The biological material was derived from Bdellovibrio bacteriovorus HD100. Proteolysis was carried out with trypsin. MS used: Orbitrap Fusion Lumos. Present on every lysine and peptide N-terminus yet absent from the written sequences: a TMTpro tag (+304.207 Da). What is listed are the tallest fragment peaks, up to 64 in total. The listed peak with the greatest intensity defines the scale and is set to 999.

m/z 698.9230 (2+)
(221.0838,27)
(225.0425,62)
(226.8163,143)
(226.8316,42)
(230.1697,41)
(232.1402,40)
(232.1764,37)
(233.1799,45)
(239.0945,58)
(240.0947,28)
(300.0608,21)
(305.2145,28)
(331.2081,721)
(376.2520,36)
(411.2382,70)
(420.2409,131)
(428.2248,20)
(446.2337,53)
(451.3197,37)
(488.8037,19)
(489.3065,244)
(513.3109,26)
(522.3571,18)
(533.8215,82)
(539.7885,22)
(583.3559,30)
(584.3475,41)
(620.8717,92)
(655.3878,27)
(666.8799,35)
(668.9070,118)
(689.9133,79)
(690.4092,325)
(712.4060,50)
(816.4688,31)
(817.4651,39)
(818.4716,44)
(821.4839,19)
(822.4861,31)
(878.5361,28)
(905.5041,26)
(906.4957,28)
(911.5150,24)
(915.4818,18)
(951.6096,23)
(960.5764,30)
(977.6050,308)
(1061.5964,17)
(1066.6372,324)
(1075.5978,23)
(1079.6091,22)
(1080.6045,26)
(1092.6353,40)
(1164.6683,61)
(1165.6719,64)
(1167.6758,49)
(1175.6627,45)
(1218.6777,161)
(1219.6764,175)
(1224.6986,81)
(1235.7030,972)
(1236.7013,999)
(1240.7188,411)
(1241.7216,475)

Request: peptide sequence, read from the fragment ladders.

Precursor record: m/z 698.9230 | charge 2+ | neutral mass 1395.831 Da.

y ions in order from the C-terminus, measured from water plus a proton (19.018):
y2 232.1402: +213.1224 = a gap, perhaps G + R, or N + V
y3 331.2081: +99.0679 = V
y4 446.2337: +115.0256 = D
y5 878.5361: +432.3024 = K(+304.21)
y6 977.6050: +99.0689 = V
From the last y ion to the intact peptide (MH+): 419.23 = D with the terminal +304.21

We read the b series from the N-terminus, starting from a proton (1.007):
b1 420.2409: +419.2336 = D with the terminal +304.21
b3 951.6096: +531.3687 = a gap, perhaps K(+304.21) + V
b4 1066.6372: +115.0276 = D
From the final b ion to the full peptide (MH+, water subtracted): 312.19 = tentatively R + R

So far the sequence reads DVKDV{213.1224}, with masses in place of the unread parts.

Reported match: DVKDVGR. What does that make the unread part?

GR weighs 213.123, for the gap of 213.1224.
The whole peptide comes to 1395.833 Da, against 1395.831 measured.

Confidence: 0.95
Peak annotations: 232.1402 is y2, 305.2145 is tag ion, 331.2081 is y3, 420.2409 is b1, 428.2248 is y4-H2O, 446.2337 is y4, 489.3065 is y6++, 533.8215 is b4++, 583.3559 is b5++, 689.9133 is parent-H2O++, 690.4092 is parent-NH3++, 878.5361 is y5, 951.6096 is b3, 960.5764 is y6-NH3, 977.6050 is y6, 1066.6372 is b4